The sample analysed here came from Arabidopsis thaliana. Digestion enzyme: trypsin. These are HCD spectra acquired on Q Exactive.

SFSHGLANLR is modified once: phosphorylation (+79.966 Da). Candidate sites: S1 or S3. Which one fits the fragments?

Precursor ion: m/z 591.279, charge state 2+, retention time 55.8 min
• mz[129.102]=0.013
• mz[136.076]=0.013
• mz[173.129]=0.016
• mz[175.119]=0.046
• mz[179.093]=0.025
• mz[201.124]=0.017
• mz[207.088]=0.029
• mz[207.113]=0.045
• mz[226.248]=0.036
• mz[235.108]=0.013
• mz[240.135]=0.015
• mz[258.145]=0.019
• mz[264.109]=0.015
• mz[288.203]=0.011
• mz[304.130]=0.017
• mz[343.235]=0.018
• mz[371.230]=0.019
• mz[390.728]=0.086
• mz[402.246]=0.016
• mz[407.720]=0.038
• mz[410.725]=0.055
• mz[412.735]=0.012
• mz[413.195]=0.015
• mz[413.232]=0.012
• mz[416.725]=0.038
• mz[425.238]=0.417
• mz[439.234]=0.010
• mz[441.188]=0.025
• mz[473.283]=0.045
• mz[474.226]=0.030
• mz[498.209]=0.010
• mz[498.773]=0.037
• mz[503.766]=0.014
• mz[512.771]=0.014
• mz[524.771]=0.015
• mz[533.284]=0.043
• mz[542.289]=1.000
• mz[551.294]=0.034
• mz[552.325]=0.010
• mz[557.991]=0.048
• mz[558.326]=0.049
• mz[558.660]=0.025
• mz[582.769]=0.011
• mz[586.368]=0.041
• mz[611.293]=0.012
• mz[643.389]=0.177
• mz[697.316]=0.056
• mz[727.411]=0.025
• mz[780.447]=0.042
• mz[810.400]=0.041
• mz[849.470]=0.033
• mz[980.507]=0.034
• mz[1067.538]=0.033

Site assignment: S3 (SFS[Phospho]HGLANLR). Judged by b2 at 235.108 and y8^2 at 474.226, the fit is to S3 and not to S1.

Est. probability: 99%
Peak annotations:
175.119 y1
207.113 a2
235.108 b2
288.203 y2
304.130 b3-H3PO4
390.728 y7^2
402.246 y3
425.238 y8-H3PO4^2
441.188 b4-H3PO4
473.283 y4
474.226 y8^2
498.209 b5-H3PO4
498.773 y9-H3PO4^2
542.289 p-H3PO4^2
582.769 p-NH3^2
586.368 y5
611.293 b6-H3PO4
643.389 y6
780.447 y7
849.470 y8-H3PO4